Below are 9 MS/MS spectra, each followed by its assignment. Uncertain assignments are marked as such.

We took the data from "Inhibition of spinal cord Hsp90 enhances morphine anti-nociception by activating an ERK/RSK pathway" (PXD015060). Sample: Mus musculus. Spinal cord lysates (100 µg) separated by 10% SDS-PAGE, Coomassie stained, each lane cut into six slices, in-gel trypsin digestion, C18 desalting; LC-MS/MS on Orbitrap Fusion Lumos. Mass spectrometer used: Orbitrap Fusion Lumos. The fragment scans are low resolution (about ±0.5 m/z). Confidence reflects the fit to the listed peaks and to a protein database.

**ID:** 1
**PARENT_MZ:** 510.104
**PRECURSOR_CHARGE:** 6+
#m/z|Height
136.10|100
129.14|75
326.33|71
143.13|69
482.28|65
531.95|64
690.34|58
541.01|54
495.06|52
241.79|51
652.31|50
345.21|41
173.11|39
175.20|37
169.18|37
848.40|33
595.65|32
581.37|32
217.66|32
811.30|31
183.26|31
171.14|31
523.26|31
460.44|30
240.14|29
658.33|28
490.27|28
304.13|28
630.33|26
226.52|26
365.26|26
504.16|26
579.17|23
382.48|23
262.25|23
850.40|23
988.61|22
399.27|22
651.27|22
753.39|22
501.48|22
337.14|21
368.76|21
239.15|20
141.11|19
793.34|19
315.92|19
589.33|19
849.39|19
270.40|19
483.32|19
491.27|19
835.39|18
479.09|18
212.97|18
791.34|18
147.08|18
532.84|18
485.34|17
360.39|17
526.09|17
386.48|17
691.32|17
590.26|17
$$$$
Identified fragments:
ion	m/z
y1+	175.20
y3+	345.21
y3++	173.11
y4+	482.28
y4++	241.79
y5+	581.37
y6+	652.31
y7+	753.39
y8+	850.40
b3+	365.26
b3++	183.26
b4++	226.52
b5+	523.26
b5++	262.25
b6+	651.27
b6++	326.33
b8+	835.39
b15++	811.30
b15+++	541.01
y9-H3PO4++	460.44
a1+	129.14
a3+	337.14
b16+++ or y17-H3PO4+++	595.65
Imm-Y	136.10
y4+ 13C	483.32
Peptide call: RAHSAQIAKPIRPGHYPASS(ph)PTAVHAVR (more likely than not, 65%) or RAHSAQIAKPIRPGHY(ph)PASSPTAVHAVR (less likely, 20%) or RAHSAQIAKPIRPGHYPAS(ph)SPTAVHAVR (less likely, 10%)
Protein match: Kinesin heavy chain isoform 5C (Kif5c, P28738)

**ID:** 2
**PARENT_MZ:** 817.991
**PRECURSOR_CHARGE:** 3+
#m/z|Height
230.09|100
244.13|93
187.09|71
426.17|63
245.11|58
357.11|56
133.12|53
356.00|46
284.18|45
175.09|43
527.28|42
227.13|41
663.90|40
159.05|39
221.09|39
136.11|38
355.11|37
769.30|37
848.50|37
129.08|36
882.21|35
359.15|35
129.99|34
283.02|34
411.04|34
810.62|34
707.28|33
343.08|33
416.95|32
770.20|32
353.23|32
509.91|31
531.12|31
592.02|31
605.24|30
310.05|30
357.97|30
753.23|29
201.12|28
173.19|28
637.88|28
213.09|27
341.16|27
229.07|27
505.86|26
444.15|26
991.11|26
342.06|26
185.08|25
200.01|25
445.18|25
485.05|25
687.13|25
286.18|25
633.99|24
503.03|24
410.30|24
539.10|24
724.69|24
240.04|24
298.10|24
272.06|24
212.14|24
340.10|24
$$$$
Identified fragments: no assignments
Peptide call: not identified

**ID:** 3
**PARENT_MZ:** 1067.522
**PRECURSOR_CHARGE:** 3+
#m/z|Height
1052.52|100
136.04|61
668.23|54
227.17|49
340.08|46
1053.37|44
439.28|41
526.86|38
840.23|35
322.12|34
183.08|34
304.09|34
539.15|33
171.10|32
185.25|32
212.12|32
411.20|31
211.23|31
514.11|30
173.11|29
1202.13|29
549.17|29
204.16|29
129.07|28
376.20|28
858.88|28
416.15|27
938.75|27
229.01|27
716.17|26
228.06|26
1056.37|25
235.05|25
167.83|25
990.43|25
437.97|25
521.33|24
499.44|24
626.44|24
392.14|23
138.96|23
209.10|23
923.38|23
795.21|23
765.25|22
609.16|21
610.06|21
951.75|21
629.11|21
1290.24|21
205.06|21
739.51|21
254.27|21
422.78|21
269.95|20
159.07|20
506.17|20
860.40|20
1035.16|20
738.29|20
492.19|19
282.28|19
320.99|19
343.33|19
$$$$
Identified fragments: no assignments
Peptide call: unidentified

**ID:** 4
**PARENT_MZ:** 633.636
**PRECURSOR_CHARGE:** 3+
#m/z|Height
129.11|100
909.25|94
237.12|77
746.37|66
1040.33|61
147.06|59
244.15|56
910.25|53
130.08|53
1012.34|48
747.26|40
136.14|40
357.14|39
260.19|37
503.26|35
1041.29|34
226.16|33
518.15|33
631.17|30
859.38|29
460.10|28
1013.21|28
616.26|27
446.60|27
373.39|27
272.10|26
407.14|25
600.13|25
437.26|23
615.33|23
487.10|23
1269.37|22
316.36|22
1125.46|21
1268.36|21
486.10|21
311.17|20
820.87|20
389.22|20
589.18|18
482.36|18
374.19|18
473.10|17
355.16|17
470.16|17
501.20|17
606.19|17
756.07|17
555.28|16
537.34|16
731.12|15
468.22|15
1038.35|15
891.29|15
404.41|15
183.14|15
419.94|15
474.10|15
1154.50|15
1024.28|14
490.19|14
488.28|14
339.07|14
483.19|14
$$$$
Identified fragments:
ion	m/z
y1+	147.06
y2+	260.19
y3+	389.22
y4+	518.15
y6+	746.37
y7+	859.38
b2+	129.11
b6+	501.20
b10++	470.16
b11+	1040.33
b15++	756.07
y5-NH3+	615.33
y6+ 13C	747.26
b11+ 13C	1041.29
Peptide call: AGITSALAS(ph)STLNNEELK (less likely, 30%) or AGITSALASS(ph)TLNNEELK (less likely, 25%) or AGITSALASST(ph)LNNEELK (less likely, 15%) or AGITS(ph)ALASSTLNNEELK (less likely, 10%)
Protein match: Protein unc-13 homolog A (Unc13a, Q4KUS2)

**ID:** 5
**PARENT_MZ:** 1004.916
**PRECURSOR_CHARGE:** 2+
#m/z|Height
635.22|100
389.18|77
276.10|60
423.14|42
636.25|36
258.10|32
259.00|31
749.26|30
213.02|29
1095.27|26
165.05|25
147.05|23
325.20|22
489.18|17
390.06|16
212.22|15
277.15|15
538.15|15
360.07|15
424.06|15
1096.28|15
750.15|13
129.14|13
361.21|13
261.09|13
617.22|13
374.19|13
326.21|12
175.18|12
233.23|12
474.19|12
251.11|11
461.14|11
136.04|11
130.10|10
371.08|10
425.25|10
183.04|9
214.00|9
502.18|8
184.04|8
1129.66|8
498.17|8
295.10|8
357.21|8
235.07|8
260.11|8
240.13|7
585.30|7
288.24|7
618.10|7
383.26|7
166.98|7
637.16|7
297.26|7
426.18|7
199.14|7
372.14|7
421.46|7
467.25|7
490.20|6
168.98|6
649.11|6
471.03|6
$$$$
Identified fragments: no assignments
Peptide call: no reliable match

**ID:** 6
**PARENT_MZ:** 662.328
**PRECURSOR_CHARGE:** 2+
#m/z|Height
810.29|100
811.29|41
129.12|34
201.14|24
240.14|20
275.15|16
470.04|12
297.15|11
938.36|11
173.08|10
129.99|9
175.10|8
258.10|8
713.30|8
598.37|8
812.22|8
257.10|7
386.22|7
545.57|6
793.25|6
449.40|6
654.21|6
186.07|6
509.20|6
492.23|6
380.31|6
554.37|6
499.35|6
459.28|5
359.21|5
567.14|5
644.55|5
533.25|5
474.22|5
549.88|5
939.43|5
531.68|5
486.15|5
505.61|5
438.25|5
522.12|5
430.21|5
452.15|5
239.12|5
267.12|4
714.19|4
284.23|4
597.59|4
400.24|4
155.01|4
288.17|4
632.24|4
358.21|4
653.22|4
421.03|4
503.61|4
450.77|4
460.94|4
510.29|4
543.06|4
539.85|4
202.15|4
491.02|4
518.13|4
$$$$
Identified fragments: no assignments
Peptide call: unassigned

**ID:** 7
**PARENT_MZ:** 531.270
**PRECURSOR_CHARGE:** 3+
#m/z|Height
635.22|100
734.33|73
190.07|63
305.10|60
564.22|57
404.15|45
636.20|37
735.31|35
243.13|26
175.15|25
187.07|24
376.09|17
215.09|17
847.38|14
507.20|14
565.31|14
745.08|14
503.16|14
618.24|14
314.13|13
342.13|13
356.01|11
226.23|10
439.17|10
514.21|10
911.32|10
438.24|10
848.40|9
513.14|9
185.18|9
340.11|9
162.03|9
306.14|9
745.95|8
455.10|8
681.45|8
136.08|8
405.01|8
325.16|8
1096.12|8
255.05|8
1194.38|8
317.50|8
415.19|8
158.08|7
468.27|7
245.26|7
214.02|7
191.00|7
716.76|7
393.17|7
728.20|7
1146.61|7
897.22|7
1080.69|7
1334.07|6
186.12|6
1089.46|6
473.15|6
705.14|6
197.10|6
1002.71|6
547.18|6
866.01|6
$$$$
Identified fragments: no assignments
Peptide call: none found

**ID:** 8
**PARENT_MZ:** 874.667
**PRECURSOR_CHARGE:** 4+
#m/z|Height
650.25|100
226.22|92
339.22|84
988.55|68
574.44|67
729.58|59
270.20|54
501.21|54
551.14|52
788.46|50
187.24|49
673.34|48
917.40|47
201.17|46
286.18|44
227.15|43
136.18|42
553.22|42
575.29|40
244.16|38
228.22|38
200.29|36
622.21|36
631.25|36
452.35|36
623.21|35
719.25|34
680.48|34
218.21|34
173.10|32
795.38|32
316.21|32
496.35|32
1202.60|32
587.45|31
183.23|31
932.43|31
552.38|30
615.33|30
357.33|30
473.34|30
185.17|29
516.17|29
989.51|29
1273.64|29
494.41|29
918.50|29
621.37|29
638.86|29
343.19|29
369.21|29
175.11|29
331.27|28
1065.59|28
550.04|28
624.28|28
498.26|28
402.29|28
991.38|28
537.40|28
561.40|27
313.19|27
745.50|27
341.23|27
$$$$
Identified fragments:
ion	m/z
y2+	218.21
y3+	331.27
y4+	402.29
y5+	473.34
y6+	574.44
y7+	673.34
y8+	788.46
y9+	917.40
y10+	988.55
y12+	1202.60
y13+	1273.64
b2+	270.20
b4+	551.14
b5+	650.25
b6++	369.21
b17++	991.38
y3-H2O+	313.19
b3-H3PO4+	339.22
y9+ 13C	918.50
y10+ 13C	989.51
Peptide call: RLS(ph)NVSSSGS(ph)INLLES(ph)PQLATLAEDVTAALAK (less likely, 15%) or RLS(ph)NVSS(ph)SGSINLLES(ph)PQLATLAEDVTAALAK (less likely, 15%) or RLS(ph)NVS(ph)SSGSINLLES(ph)PQLATLAEDVTAALAK (less likely, 15%) or RLS(ph)NVSSS(ph)GSINLLES(ph)PQLATLAEDVTAALAK (less likely, 10%)

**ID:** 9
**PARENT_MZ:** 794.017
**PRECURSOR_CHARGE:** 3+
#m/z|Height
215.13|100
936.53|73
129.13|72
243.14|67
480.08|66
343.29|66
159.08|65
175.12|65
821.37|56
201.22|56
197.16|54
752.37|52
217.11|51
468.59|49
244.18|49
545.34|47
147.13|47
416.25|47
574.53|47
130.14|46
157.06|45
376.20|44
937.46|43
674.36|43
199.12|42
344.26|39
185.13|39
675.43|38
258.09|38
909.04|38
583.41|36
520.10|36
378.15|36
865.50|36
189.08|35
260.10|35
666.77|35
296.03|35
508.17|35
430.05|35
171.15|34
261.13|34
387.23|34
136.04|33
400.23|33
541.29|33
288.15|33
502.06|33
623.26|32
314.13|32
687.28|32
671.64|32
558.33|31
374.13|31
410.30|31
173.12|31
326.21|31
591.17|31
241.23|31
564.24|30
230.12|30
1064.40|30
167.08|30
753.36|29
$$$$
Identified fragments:
ion	m/z
y1+	175.12
y3+	416.25
y4+	545.34
y5+	674.36
y6+	821.37
y7+	936.53
y8+	1064.40
b2+	243.14
b3+	314.13
y1-H2O+	157.06
a2+	215.13
y9++ or y14+++	623.26
y7+ 13C	937.46
Peptide call: ELALSS(ph)PEDLT(ph)QDFEELKR (more likely than not, 70%) or ELALS(ph)SPEDLT(ph)QDFEELKR (less likely, 20%) or ELALS(ph)S(ph)PEDLTQDFEELKR (less likely, 5%)
Protein match: Microtubule-associated protein 1A (Map1a, Q9QYR6)